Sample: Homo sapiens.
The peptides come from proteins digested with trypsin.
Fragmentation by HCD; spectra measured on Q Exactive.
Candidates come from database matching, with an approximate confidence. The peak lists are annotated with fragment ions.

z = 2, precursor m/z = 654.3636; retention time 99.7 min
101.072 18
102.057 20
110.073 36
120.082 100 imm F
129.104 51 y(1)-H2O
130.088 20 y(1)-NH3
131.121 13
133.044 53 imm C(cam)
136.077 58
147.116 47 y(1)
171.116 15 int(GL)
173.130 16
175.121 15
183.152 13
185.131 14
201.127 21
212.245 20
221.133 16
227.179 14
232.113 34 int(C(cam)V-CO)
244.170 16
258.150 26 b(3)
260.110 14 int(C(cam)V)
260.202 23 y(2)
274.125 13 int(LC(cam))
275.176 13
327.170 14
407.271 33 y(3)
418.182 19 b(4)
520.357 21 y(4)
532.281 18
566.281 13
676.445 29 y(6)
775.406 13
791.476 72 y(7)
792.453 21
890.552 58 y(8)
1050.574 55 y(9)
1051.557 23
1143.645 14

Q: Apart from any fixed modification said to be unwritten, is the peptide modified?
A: Yes. To report: carbamidomethylation on C4.

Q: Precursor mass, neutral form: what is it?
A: From (m/z − 1.00728) × 2 we get 1306.713 Da.

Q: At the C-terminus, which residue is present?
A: Residue: lysine (K).

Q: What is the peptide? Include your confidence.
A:
1. SGLC(cam)VDGVIFLK | very strong